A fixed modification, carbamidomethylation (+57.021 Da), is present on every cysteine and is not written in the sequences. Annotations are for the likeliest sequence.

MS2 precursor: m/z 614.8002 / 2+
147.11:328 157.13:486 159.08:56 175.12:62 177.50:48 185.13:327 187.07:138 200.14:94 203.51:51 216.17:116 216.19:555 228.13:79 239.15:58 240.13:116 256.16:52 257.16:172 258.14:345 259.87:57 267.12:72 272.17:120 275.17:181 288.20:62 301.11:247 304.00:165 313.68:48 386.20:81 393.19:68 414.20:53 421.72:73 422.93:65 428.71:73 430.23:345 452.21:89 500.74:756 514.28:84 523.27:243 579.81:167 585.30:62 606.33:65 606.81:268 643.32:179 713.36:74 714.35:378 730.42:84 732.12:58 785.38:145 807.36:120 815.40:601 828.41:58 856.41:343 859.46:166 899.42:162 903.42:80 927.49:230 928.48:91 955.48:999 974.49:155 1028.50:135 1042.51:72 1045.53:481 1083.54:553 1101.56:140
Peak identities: 175.12 y1 +R; 272.17 y2 +P; 514.28 y4 +NQ; 643.32 y5 +E; 714.35 y6 +A; 815.40 y7 +T; 928.48 y8 +L; 187.07 b2 +GE; 301.11 b3 +N; 414.20 b4 +L; 159.08 a2; 386.20 a4
Best match: GENLTAENQPR
Chance of being right: 99%
Modified residues: none | Molecular formula: C49H81N17O20 | Matched intensity: 18% | Cleavages seen: 8 of 10 | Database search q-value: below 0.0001 | Source protein: Exocyst complex component Sec8 (EXOC4, A6QLD1) | Observed mass: 1227.586 Da | Order taken from the database: G1-E2, N8-Q9

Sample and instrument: The origin of the sample is Bos taurus. The study asks how a high versus moderate plane of nutrition from 2 to 12 weeks of age affects the proteome of the hypothalamic arcuate nucleus in dairy bull calves, in the context of earlier reproductive development. Arcuate nucleus tissue was collected at 12 weeks of age from calves in both diet groups and analysed by label-free proteomics, alongside miRNA and mRNA sequencing. Conditions of this sample: material: hypothalamic arcuate nucleus. The digest was prepared with trypsin. Note that the data were acquired on Q Exactive HF with HCD fragmentation.